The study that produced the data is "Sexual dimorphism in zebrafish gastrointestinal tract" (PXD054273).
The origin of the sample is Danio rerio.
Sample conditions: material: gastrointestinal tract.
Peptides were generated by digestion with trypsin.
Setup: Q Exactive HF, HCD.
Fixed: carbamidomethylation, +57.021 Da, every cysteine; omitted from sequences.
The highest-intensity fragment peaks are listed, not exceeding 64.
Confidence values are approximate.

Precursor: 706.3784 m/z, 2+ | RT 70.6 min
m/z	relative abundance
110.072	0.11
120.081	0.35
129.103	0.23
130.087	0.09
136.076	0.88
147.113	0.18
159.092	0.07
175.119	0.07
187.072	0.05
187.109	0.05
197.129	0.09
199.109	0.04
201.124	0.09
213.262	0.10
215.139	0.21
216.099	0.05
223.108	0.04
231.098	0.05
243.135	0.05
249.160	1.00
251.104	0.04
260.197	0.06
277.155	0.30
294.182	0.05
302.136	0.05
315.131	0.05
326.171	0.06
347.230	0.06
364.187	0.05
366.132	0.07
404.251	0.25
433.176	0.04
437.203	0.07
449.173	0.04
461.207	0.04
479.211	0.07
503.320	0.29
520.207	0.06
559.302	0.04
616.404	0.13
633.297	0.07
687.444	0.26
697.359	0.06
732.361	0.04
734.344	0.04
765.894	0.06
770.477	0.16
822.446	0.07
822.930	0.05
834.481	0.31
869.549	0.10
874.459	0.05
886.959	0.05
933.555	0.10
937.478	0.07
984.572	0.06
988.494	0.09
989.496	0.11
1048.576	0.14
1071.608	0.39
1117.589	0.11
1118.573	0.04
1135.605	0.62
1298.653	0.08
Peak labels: 129.103 -> y1-H2O | 130.087 -> y1-NH3 | 136.076 -> immonium Y | 147.113 -> y1 | 201.124 -> int. SL | 223.108 -> int. YS-CO | 249.160 -> a2 | 251.104 -> int. YS | 260.197 -> y2 | 277.155 -> b2 | 302.136 -> int. SDV | 347.230 -> y3 | 364.187 -> b3 | 366.132 -> int. YSD | 404.251 -> y4 | 433.176 -> int. DVM(+15.99)A | 449.173 -> int. SDVM(+15.99) | 461.207 -> b4-H2O | 479.211 -> b4 | 503.320 -> y5 | 559.302 -> y11-H2O^2+ | 616.404 -> y6 | 687.444 -> y7 | 732.361 -> b7-CH4SO | 770.477 -> y8-CH4SO | 834.481 -> y8 | 869.549 -> y9-CH4SO | 933.555 -> y9 | 984.572 -> y10-CH4SO | 1048.576 -> y10 | 1071.608 -> y11-CH4SO | 1117.589 -> y11-H2O | 1118.573 -> y11-NH3 | 1135.605 -> y11
Proposed peptide: LYSDVM(+15.99)AIVGSLK
P(correct): 99%
Lower-ranked matches: none found
PTMs: oxidation on M6 | Elemental formula: C63H106N14O20S | Theoretical neutral mass: 1410.7429 Da | Error: -0.4 ppm | Share of listed intensity explained: 73% | Bond coverage: 11 of 12 | From protein: Protein C19orf12 homolog-like (c19orf12b2, Q66ID9) | Species: Danio rerio | Observed mass: 1410.742 Da | Order taken from the database: L1-Y2